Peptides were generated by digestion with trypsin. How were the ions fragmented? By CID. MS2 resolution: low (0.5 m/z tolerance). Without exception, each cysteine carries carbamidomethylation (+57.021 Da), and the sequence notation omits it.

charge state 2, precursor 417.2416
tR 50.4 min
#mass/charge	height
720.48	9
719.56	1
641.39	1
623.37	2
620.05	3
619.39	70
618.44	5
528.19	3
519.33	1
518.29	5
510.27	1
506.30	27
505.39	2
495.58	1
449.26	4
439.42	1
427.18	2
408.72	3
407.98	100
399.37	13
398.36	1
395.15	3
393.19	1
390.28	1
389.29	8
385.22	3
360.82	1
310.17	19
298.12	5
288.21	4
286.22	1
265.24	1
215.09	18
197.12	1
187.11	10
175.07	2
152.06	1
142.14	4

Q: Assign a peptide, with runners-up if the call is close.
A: ITIGYTR(+10)
Match probability: 0.99

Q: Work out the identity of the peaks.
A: 187.11 [a2], 215.09 [b2], 286.22 [y2], 310.17 [b3-18 or y5^2], 385.22 [b4], 407.98 [precursor-18^2], 449.26 [y3], 506.30 [y4], 619.39 [y5], 720.48 [y6]

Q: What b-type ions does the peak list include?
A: b2 and b4.

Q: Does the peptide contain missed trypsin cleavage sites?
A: No missed cleavages.